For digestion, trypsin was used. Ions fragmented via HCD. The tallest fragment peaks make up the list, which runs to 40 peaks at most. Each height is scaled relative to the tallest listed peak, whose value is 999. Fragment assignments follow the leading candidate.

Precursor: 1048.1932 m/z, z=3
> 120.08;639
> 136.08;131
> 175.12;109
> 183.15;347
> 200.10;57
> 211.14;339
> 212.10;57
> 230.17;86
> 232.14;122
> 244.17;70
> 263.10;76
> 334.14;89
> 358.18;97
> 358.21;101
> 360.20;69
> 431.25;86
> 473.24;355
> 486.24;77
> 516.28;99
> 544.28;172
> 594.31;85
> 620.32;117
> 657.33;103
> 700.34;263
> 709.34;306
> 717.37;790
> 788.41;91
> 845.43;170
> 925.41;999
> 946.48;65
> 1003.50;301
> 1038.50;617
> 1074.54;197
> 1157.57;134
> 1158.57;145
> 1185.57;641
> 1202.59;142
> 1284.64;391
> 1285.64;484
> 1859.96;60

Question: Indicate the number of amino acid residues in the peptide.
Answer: Its length is 27 residues.

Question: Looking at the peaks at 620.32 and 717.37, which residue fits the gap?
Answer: Here the gap is 97.05, a match for proline (P) with its residue mass of 97.05.

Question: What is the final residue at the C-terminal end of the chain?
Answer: R (arginine).

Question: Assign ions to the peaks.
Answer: immonium F at 120.08; immonium Y at 136.08; y1+ at 175.12; internal PL-CO at 183.15; internal QA at 200.10; internal PL at 211.14; intact tag at 230.17; y2+ at 232.14; internal FD at 263.10; internal FDA at 334.14; internal PPY at 358.18; internal PLF at 358.21; y3+ at 360.20; b2+ at 431.25; internal PLFD at 473.24; internal PPYQ at 486.24; internal PLFDA at 544.28; b3+ at 594.31; y5+ at 620.32; y6-NH3+ at 700.34; b4+ at 709.34; y6+ at 717.37; y7+ at 788.41; y8+ at 845.43; b6+ at 925.41; y9+ at 946.48; y10+ at 1003.50; b7+ at 1038.50; y11+ at 1074.54; a8+ at 1157.57; a8+ isotope at 1158.57; b8+ at 1185.57; y12+ at 1202.59; b9+ at 1284.64; b9+ isotope at 1285.64

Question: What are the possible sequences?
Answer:
* (+229.16)-SNYDTDLFVPLFDAIQAGTGAPPYQGR - 99%

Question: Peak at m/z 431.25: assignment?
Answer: The signal at m/z 431.25 corresponds to b2+, namely the first 2 residues (SN), charge 1+.

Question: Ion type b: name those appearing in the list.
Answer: b2, b3, b4, b6, b7, b8 and b9.

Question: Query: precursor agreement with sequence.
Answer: From the calculated m/z, 1048.1943, an error of -1.0 ppm follows.

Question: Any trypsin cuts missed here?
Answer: Zero.